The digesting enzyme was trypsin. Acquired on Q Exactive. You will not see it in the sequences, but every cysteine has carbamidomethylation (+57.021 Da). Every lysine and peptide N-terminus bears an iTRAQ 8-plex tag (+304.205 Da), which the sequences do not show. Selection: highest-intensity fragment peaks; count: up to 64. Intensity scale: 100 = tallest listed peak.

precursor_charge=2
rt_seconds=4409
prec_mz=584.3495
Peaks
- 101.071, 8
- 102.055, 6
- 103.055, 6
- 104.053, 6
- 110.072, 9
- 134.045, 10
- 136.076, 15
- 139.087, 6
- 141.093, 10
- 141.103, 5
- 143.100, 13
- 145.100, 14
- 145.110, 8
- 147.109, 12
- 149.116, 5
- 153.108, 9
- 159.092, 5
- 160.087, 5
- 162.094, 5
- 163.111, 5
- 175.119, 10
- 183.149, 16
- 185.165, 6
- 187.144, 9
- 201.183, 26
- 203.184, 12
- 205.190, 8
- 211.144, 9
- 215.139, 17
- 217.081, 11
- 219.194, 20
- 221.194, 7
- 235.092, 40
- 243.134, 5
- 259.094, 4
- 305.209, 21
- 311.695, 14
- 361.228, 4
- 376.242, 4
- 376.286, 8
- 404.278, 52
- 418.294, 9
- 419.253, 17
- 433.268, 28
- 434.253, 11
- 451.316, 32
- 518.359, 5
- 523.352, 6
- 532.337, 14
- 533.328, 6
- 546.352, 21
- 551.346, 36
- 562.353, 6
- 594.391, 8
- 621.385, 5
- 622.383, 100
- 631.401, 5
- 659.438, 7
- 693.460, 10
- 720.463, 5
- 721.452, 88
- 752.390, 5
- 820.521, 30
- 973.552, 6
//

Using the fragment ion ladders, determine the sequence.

The precursor is at m/z 584.3495, its charge is 2+, and its neutral mass is 1166.684 Da.

b ions in order from the N-terminus, measured from a proton (1.007):
b1 404.278: +403.271 = V with the terminal +304.21
b2 551.346: +147.068 = F
b3 622.383: +71.037 = A
b4 721.452: +99.069 = V
b5 820.521: +99.069 = V
Going from the last b ion to the whole peptide (MH+ minus water): 329.16 = a stretch of undetermined residues

Reading, N- to C-terminus: VFAVV[gap 329.16] (unresolved stretches are given as masses).

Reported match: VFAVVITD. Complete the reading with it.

Gap 329.16 -> ITD (329.159)
Whole peptide: calculated 1166.685 Da, measured 1166.684.

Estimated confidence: near certain, 99%
Annotated peaks: 134.045 y1 | 235.092 y2 | 404.278 b1 | 551.346 b2 | 622.383 b3 | 721.452 b4 | 820.521 b5 | 217.081 y2-H2O | 376.286 a1 | 523.352 a2 | 594.391 a3 | 693.460 a4 | 187.144 IT-CO internal | 215.139 IT internal | 305.209 cleaved tag